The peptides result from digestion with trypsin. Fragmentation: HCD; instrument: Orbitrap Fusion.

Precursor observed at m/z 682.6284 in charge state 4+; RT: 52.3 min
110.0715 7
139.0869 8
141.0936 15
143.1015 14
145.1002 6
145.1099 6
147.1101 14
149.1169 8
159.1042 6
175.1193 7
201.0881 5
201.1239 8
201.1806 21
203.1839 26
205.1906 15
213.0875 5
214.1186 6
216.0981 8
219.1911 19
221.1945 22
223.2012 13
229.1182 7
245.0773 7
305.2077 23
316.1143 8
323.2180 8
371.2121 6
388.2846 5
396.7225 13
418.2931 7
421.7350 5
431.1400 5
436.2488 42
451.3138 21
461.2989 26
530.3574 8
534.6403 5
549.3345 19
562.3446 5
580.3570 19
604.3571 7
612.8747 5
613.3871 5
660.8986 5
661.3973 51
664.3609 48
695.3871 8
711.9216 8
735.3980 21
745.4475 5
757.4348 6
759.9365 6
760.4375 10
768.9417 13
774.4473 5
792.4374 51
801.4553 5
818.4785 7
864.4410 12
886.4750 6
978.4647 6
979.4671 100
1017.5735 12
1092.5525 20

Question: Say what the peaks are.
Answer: 451.31 (y1), 580.36 (y2), 695.39 (y3), 792.44 (y4), 396.72 (y4 2+), 612.87 (y5 2+), 661.40 (y6 2+), 711.92 (y7 2+), 768.94 (y8 2+), 818.48 (y9 2+), 436.25 (b1), 549.33 (b2), 664.36 (b3), 735.40 (b4), 864.44 (b5), 979.47 (b6), 1092.55 (b7), 562.34 (y2-H2O), 604.36 (y5-NH3 2+), 759.94 (y8-H2O 2+), 201.09 (internal-AE), 201.12 (internal-LD-CO), 213.09 (internal-PD), 214.12 (internal-VN), 216.10 (internal-NT), 229.12 (internal-LD), 245.08 (internal-ED), 316.11 (internal-DAE), 431.14 (internal-DAED), 530.36 (internal-PK(+304.21)), 745.45 (internal-NTPK(+304.21)), 760.44 (y8-H2O 2+ M+1)

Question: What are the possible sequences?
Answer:
1. (+304.21)-MLDAEDIVNTPK(+304.21)PDEK(+304.21), 99%

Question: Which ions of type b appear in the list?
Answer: b1, b2, b3, b4, b5, b6 and b7.

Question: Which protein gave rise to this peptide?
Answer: Actinin alpha 3 (ACTN3, A0A5G2QU26), residues 238 to 253 (other genes whose proteins hold it: 15).